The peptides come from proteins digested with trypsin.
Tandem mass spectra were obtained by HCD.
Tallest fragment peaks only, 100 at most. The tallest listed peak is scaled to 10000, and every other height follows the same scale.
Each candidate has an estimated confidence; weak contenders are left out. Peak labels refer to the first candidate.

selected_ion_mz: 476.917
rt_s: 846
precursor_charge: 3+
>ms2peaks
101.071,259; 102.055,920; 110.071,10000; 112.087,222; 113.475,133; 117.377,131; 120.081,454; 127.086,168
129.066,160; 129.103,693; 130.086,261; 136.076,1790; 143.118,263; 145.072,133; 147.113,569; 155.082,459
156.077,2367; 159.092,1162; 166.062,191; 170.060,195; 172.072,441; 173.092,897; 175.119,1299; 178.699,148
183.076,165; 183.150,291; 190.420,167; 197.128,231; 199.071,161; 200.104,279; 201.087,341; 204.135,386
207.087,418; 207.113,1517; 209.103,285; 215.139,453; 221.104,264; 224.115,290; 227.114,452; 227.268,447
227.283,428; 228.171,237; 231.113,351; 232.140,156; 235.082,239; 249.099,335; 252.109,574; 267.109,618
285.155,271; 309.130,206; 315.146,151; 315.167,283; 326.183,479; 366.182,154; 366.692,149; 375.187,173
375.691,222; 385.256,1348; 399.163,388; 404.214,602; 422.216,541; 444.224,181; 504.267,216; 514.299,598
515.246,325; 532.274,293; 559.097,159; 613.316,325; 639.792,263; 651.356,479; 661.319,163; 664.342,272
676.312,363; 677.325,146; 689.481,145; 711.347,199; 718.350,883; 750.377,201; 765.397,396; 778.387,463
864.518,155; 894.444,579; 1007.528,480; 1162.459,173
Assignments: imm(E) 102.055 | imm(H) 110.071 | imm(R-17) 112.087 | int(NG) 172.072 | y1 175.119 | a2 224.115 | b2-17 235.082 | int(HE-18) 249.099 | b2 252.109 | int(HE) 267.109 | int(NGI) 285.155 | b3 309.130 | y5^2 326.183 | y3 385.256 | b4 422.216 | y8^2 504.267 | y4 514.299 | y5 651.356 | b6 664.342 | y6 765.397 | b7 778.387 | y7 894.444 | y8 1007.528
Best candidate: HNGIIENHEPLR
Probability: 0.99
Other possibilities: n/a
Modified residues: none; Chemical formula: C61H97N21O19; Calculated monoisotopic mass: 1427.7270 Da; Cleavages seen: 9 of 11; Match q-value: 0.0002; Observed mass: 1427.729 Da; Specificity: one end was not made by the enzyme; Order not shown by the fragments: H1-N2, P10-L11